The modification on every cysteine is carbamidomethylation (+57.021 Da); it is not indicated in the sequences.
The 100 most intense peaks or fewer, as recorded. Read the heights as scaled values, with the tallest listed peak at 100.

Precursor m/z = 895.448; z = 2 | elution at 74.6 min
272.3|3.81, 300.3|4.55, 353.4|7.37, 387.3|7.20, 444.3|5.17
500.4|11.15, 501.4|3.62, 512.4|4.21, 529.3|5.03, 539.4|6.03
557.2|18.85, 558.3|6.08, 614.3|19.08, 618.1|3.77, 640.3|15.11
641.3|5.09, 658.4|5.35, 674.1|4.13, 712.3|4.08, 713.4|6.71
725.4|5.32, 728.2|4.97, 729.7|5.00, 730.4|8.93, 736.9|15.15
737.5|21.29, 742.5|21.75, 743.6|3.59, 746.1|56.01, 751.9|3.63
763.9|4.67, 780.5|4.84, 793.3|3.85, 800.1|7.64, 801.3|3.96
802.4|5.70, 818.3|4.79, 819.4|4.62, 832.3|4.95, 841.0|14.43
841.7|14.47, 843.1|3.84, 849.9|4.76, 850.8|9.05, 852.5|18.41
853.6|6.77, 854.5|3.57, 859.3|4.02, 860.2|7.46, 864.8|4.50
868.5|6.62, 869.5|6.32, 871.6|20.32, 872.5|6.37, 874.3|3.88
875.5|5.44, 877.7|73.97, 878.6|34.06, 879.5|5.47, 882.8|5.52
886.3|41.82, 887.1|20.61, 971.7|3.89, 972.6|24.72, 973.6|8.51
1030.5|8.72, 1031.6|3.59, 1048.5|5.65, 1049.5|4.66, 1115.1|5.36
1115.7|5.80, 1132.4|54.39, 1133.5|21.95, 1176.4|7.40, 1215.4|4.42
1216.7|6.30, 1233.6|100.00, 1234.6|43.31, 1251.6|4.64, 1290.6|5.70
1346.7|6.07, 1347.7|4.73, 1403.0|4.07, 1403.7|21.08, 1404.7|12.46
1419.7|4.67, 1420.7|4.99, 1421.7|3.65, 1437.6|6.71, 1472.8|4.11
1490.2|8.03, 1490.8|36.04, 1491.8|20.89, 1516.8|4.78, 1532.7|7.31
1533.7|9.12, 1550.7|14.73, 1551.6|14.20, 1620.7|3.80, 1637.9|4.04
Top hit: not identified

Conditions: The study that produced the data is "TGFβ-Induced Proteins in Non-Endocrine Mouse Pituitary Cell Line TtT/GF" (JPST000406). organism=Mus musculus. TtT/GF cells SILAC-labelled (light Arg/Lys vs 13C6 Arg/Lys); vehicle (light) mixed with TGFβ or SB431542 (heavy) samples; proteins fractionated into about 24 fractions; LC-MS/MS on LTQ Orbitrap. Peptides were produced with trypsin as the protease. Instrument: LTQ Orbitrap. Fragment tolerance: 0.5 m/z.